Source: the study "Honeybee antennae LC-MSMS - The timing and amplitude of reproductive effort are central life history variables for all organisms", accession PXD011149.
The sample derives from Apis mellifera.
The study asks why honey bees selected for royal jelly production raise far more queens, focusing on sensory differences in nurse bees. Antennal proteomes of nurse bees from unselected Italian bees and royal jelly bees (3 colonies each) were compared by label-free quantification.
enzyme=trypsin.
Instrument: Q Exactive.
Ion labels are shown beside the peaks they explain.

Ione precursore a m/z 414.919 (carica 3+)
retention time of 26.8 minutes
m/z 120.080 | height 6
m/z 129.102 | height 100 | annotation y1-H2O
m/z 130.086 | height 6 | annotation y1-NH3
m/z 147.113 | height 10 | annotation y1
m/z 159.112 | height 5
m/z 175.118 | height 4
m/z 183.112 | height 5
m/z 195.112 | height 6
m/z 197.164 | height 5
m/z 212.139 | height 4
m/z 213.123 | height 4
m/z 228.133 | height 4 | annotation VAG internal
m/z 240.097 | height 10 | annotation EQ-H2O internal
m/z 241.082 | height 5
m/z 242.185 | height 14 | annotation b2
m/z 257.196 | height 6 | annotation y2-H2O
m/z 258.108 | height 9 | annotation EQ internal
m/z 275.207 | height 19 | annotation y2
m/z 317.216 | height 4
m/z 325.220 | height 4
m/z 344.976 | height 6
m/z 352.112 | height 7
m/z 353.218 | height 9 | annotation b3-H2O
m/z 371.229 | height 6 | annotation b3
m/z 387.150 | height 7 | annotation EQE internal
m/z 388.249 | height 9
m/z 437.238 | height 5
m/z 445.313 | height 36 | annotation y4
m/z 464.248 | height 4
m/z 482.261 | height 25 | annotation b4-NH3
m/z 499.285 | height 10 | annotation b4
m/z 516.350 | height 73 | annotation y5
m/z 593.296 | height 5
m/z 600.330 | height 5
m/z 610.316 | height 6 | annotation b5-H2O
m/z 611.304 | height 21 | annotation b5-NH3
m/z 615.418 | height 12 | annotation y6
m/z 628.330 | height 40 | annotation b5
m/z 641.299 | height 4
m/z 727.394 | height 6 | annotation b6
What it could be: {"KLEQEVAGLKK": 0.99}
Chemical formula: C55H99N15O17; Calculated mass: 1241.7343 Da; Cleavages seen: 8 of 10; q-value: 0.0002; Precursor neutral mass: 1241.735 Da